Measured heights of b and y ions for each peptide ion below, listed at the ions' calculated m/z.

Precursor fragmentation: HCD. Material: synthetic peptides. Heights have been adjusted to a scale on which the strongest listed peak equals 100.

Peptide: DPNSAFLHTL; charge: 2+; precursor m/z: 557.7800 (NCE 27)
132.102  8.0 "y1"
213.087  52.0 "b2"
233.150  43.0 "y2"
315.684  1.0 "y5^2"
327.130  30.0 "b3"
370.208  66.0 "y3"
394.719  2.0 "y7^2"
414.162  52.0 "b4"
441.709  22.0 "b8^2"
451.740  9.0 "y8^2"
483.293  40.0 "y4"
485.199  24.0 "b5"
492.233  37.0 "b9^2"
500.267  100.0 "y9^2"
630.361  86.0 "y5"
632.267  16.0 "b6"
701.398  76.0 "y6"
745.352  16.0 "b7"
788.430  76.0 "y7"
882.410  13.0 "b8"
902.473  59.0 "y8"
983.458  3.0 "b9"

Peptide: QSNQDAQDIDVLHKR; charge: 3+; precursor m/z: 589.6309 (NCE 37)
175.119  50.0 "y1"
216.098  14.0 "b2"
220.640  9.0 "y3^2"
277.182  9.0 "y4^2"
303.214  29.0 "y2"
326.716  19.0 "y5^2"
330.141  14.0 "b3"
384.230  11.0 "y6^2"
440.273  65.0 "y3"
440.772  14.0 "y7^2"
498.285  15.0 "y8^2"
553.357  59.0 "y4"
562.315  7.0 "y9^2"
573.226  3.0 "b5"
597.833  10.0 "y10^2"
652.425  57.0 "y5"
655.347  9.0 "y11^2"
767.452  100.0 "y6"
776.397  3.0 "y13^2"
880.536  31.0 "y7"
995.563  43.0 "y8"
1000.433  3.0 "b9"
1123.622  10.0 "y9"
1194.659  4.0 "y10"
1309.686  5.0 "y11"

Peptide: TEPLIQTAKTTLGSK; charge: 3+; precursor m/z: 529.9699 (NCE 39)
147.113  100.0 "y1"
231.098  68.4 "b2"
234.145  31.6 "y2"
291.166  31.6 "y3"
404.250  21.1 "y4"
453.766  5.3 "y9^2"
505.298  15.8 "y5"
517.796  21.1 "y10^2"
574.338  42.1 "y11^2"
606.346  36.8 "y6"
630.880  21.1 "y12^2"
679.406  31.6 "y13^2"
734.441  26.3 "y7"
805.478  21.1 "y8"
906.525  47.4 "y9"
1034.584  26.3 "y10"
1147.668  15.8 "y11"

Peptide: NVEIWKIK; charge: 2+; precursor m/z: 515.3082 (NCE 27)
147.113  7.0 "y1"
214.119  40.0 "b2"
260.197  6.0 "y2"
343.161  17.0 "b3"
388.292  6.0 "y3"
408.753  3.0 "y6^2"
456.245  6.0 "b4"
458.287  13.0 "y7^2"
574.371  21.0 "y4"
642.325  2.0 "b5"
687.455  24.0 "y5"
816.498  100.0 "y6"
883.504  5.0 "b7"
915.566  3.0 "y7"

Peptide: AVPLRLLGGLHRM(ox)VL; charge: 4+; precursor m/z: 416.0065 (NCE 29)
132.102  6.0 "y1"
171.113  18.0 "b2"
231.170  6.0 "y2"
336.187  10.0 "y5^2"
392.729  2.0 "y6^2"
410.774  1.0 "b8^2"
427.592  2.0 "y11^3"
449.750  2.0 "y8^2"
465.287  13.0 "y12^3"
497.638  100.0 "y13^3"
534.307  5.0 "y4"
640.885  2.0 "y11^2"
650.435  2.0 "b6"
671.366  7.0 "y5"
697.427  3.0 "y12^2"
820.540  8.0 "b8"

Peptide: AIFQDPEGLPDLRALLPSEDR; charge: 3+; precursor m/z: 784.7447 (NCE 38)
175.119  45.0 "y1"
185.128  24.0 "b2"
290.146  25.0 "y2"
332.197  4.0 "b3"
419.188  1.0 "y3"
506.221  2.0 "y4"
528.793  3.0 "y9^2"
585.336  87.0 "y10^2"
603.273  20.0 "y5"
642.849  1.0 "y11^2"
691.375  14.0 "y12^2"
716.357  7.0 "y6"
747.917  3.0 "y13^2"
776.428  27.0 "y14^2"
829.441  5.0 "y7"
840.949  6.0 "y15^2"
889.476  100.0 "y16^2"
900.479  11.0 "y8"
946.989  5.0 "y17^2"
1011.019  2.0 "y18^2"
1084.553  2.0 "y19^2"
1169.664  2.0 "y10"

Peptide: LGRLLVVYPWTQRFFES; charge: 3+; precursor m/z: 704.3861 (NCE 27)
106.050  7.0 "y1"
235.092  7.0 "y2"
326.729  3.0 "b6^2"
376.263  9.0 "b7^2"
382.161  3.0 "y3"
457.722  2.0 "y7^2"
457.795  11.0 "b8^2"
506.321  9.0 "b9^2"
599.288  100.0 "y9^2"
649.885  3.0 "b11^2"
652.450  17.0 "b6"
680.820  18.0 "y10^2"
685.330  10.0 "y5"
751.519  59.0 "b7"
791.964  10.0 "b13^2"
813.389  11.0 "y6"
865.499  14.0 "b14^2"
914.437  20.0 "y7"
914.582  76.0 "b8"
939.033  29.0 "b15^2"
1003.554  19.0 "b16^2"
1100.516  14.0 "y8"
1197.569  41.0 "y9"
1360.632  2.0 "y10"

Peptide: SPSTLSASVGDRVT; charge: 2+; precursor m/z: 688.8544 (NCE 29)
120.066  2.0 "y1"
185.092  29.0 "b2"
219.134  1.0 "y2"
272.124  11.0 "b3"
373.172  20.0 "b4"
375.235  12.0 "y3"
486.256  18.0 "b5"
490.262  4.0 "y4"
547.283  34.0 "y5"
573.288  6.0 "b6"
579.791  8.0 "b12^2"
629.325  9.0 "b13^2"
644.325  4.0 "b7"
645.338  15.0 "y13^2"
646.352  17.0 "y6"
731.357  2.0 "b8"
733.384  43.0 "y7"
804.421  39.0 "y8"
891.453  100.0 "y9"
1004.537  31.0 "y10"
1105.585  16.0 "y11"
1158.575  1.0 "b12"
1192.617  19.0 "y12"

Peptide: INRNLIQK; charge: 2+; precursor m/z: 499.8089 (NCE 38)
147.113  31.0 "y1"
228.134  4.0 "b2"
249.643  4.0 "b4^2"
275.171  9.0 "y2"
306.185  8.0 "b5^2"
384.235  13.0 "b3"
388.255  2.0 "y3"
443.267  4.0 "y7^2"
498.278  45.0 "b4"
611.362  100.0 "b5"
724.446  64.0 "b6"
771.484  3.0 "y6"
852.505  21.0 "b7"
885.526  9.0 "y7"

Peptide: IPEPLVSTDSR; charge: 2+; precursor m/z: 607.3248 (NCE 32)
175.119  2.0 "y1"
211.144  30.0 "b2"
262.151  44.0 "y2"
340.187  16.0 "b3"
377.178  2.0 "y3"
437.239  5.0 "b4"
437.735  59.0 "y8^2"
478.226  4.0 "y4"
502.256  2.0 "y9^2"
550.324  2.0 "b5"
550.783  23.0 "y10^2"
565.258  33.0 "y5"
649.392  2.0 "b6"
664.326  29.0 "y6"
777.410  10.0 "y7"
874.463  100.0 "y8"
952.499  4.0 "b9"
1003.505  21.0 "y9"
1100.558  9.0 "y10"

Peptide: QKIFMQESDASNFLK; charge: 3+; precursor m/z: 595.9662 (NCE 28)
147.113  27.0 "y1"
204.136  15.0 "y3^2"
257.161  3.0 "b2"
260.197  14.0 "y2"
261.158  7.0 "y4^2"
324.681  4.0 "b5^2"
340.192  4.0 "y6^2"
370.245  9.0 "b3"
388.710  5.0 "b6^2"
397.706  2.0 "y7^2"
407.265  9.0 "y3"
441.222  7.0 "y8^2"
453.231  8.0 "b7^2"
496.747  4.0 "b8^2"
517.313  7.0 "b4"
521.308  14.0 "y4"
554.261  9.0 "b9^2"
569.772  6.0 "y10^2"
608.340  55.0 "y5"
635.293  5.0 "y11^2"
648.354  14.0 "b5"
679.377  70.0 "y6"
708.827  2.0 "y12^2"
776.412  9.0 "b6"
794.404  72.0 "y7"
829.416  5.0 "y14^2"
881.436  100.0 "y8"
905.455  6.0 "b7"
992.487  11.0 "b8"
1010.479  52.0 "y9"
1138.537  6.0 "y10"
1269.578  2.0 "y11"

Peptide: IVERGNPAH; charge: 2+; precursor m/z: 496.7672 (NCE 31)
156.077  100.0 "y1"
213.160  3.0 "b2"
227.114  3.0 "y2"
324.167  8.0 "y3"
326.170  1.0 "y6^2"
335.188  7.0 "b6^2"
383.714  4.0 "b7^2"
419.233  2.0 "b8^2"
440.225  4.0 "y8^2"
498.303  2.0 "b4"
669.368  34.0 "b6"
766.421  4.0 "b7"
780.375  7.0 "y7"
837.458  79.0 "b8"
879.443  4.0 "y8"

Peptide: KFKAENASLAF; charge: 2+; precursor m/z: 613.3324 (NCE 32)
166.086  100.0 "y1"
237.123  76.0 "y2"
276.171  10.0 "b2"
350.207  4.0 "y3"
395.216  7.0 "b7^2"
404.266  8.0 "b3"
437.239  2.0 "y4"
438.732  21.0 "b8^2"
475.303  8.0 "b4"
495.274  15.0 "b9^2"
508.277  8.0 "y5"
530.793  6.0 "b10^2"
604.345  10.0 "b5"
718.388  14.0 "b6"
789.425  26.0 "b7"
876.457  56.0 "b8"
950.494  6.0 "y9"
989.541  52.0 "b9"
1060.579  25.0 "b10"
1097.563  5.0 "y10"